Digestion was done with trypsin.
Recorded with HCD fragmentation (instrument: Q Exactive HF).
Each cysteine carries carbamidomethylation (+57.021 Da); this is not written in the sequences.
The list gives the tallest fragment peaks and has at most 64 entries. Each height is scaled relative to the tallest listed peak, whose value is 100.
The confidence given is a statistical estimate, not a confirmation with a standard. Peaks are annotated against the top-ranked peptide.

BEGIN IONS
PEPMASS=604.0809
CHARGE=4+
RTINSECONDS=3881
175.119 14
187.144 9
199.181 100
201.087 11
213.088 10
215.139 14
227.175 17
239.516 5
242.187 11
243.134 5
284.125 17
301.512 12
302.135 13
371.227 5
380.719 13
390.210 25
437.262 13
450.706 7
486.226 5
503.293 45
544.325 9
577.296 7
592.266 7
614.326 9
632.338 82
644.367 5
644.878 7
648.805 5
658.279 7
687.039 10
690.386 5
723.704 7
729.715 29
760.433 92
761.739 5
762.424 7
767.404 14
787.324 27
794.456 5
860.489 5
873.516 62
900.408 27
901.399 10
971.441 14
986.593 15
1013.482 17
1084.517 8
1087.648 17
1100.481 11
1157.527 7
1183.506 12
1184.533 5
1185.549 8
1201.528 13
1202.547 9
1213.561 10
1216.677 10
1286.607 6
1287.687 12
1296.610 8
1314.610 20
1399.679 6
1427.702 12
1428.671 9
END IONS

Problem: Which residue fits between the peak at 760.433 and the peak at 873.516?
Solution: Gap of 113.083 observed, consistent with residue mass 113.084 for leucine or isoleucine (L/I).

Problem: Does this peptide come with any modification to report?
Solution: No modification to report.

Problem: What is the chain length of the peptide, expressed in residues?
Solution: Number of residues: 21.

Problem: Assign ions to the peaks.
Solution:
175.12  y1+
390.21  y4+
503.29  y5+
632.34  y6+
760.43  y7+
380.72  y7++
873.52  y8+
437.26  y8++
986.59  y9+
1087.65  y10+
544.33  y10++
1216.68  y11+
644.37  y12++
729.72  y19+++
767.40  y20+++
227.18  b2+
1013.48  b8+
1427.70  b12+
614.33  y6-H2O+
199.18  a2+
187.14  internal TI-CO
201.09  internal AE
215.14  internal TI
242.19  internal IK
243.13  internal IE
284.13  internal AET-H2O
302.14  internal AET
371.23  internal IKE

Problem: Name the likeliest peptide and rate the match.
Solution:
1. IIEDREQEIAETIIKELGGTR, probability 99%

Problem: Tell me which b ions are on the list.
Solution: b2, b8 and b12.

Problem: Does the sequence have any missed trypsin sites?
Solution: Cleavage did not occur after R5 and K15; the total is 2.